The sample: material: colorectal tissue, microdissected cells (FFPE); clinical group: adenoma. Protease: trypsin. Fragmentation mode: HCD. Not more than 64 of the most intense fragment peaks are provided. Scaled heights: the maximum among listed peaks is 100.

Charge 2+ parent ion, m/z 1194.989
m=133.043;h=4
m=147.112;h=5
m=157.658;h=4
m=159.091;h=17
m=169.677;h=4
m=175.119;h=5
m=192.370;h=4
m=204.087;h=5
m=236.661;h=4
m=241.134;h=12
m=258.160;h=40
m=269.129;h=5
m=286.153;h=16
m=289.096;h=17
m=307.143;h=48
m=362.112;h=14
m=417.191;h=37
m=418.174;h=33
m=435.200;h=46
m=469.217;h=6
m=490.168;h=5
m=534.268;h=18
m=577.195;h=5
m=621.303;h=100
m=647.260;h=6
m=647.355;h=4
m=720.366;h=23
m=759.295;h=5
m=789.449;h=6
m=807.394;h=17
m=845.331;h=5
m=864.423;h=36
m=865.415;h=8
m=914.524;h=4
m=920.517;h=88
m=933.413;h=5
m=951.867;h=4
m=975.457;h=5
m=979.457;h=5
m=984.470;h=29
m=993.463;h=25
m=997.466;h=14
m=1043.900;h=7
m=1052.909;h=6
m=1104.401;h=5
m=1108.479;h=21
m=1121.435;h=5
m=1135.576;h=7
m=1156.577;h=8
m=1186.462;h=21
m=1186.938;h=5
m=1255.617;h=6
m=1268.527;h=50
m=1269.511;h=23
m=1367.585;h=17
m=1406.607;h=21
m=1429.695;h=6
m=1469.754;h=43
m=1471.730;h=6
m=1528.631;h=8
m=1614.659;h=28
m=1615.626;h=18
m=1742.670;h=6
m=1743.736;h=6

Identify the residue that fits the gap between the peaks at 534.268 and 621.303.
A residue mass of 87.032, that of serine (S), matches the observed gap of 87.035.

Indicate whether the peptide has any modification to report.
Yes, it carries carbamidomethylation on C5, carbamidomethylation on C8, carbamidomethylation on C10 and carbamidomethylation on C19.

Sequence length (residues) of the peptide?
20 residues long.

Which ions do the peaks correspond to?
m/z 621.303: y5
m/z 1268.527: y11
m/z 307.143: y2
m/z 435.200: y3
m/z 258.160: a2
m/z 417.191: y3-H2O
m/z 864.423: y8
m/z 418.174: y3-NH3
m/z 1614.659: y14
m/z 993.463: y9
m/z 720.366: y6
m/z 1108.479: y10
m/z 1186.462: precursor-NH3++
m/z 534.268: y4
m/z 159.091: imm(W)
m/z 289.096: int C(cam)Q
m/z 807.394: y7
m/z 1367.585: y12
m/z 286.153: b2
m/z 362.112: int SNC(cam)
m/z 1043.900: y18-NH3++
m/z 647.260: b5
m/z 469.217: b4-H2O
m/z 1104.401: b9-NH3
m/z 1121.435: b9
m/z 490.168: int SNC(cam)Q
m/z 845.331: b7-NH3
m/z 147.112: y1
m/z 975.457: y9-H2O
m/z 133.043: imm(C(cam))
m/z 951.867: y16++

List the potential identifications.
WVSNC(cam)QSC(cam)VC(cam)DEGSVSVQC(cam)K (0.99)

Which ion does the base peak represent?
It is y5 at m/z 621.303: the last 5 residues (SVQCK), charge 1+.